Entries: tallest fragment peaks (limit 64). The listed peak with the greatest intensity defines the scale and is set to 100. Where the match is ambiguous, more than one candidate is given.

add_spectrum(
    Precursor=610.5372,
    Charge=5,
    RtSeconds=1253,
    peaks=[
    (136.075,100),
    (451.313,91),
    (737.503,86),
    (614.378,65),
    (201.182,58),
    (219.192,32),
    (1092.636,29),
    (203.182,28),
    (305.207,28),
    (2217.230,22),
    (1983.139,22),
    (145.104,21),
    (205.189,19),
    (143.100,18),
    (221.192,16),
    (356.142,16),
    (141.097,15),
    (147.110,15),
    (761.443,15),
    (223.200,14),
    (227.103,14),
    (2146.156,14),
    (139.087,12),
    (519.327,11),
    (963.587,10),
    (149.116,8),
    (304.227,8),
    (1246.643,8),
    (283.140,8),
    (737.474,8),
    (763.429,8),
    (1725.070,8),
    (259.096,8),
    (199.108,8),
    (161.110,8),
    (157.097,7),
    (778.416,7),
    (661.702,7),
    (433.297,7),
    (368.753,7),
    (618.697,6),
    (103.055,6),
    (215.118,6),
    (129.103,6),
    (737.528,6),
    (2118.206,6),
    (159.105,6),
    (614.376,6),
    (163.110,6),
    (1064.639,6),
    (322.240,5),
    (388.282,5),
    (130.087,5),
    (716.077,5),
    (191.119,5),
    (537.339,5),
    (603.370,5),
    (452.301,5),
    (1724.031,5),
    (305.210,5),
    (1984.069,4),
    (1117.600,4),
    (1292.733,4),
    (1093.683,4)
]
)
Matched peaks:
| m/z | ion |
|---|---|
| 451.313 | y1 |
| 614.378 | y2 |
| 761.443 | y3 |
| 737.503 | b1 |
| 963.587 | b3 |
| 1092.636 | b4 |
| 603.370 | b5^2 |
| 1292.733 | b6 |
| 1725.070 | b7 |
| 618.697 | b8^3 |
| 1983.139 | b9 |
| 661.702 | b9^3 |
| 2146.156 | b10 |
| 716.077 | b10^3 |
| 2217.230 | b11 |
| 763.429 | b12^3 |
| 433.297 | y1-H2O |
| 1064.639 | b10-H2O^2 |
| 2118.206 | a10 |
| 199.108 | internal PE-CO |
| 227.103 | internal PE |
| 356.142 | internal PEE |
| 778.416 | internal SK(+304.21)EE |
| 136.075 | Y immonium |
| 305.210 | whole tag |
Candidates:
1. (+304.21)-K(+304.21)PEEISK(+304.21)EEYAAFYK(+304.21) (prob. 99%)
Molecular formula: C113[13C]28H222N30[15N]4O39 | Calculated monoisotopic mass: 3047.7254 Da | Mass error: -24.8 ppm | Share of listed intensity explained: 56% | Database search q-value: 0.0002 | Species: Arachis hypogaea | Measured neutral mass: 3047.650 Da

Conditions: The sample under study is from Arachis hypogaea. The sample: run type: fraction series; material: shell; extract: high-pH reversed-phase peptide fraction; itraq channels: mixed treatment conditions. Proteins were digested with trypsin. Acquisition was done on TripleTOF 5600.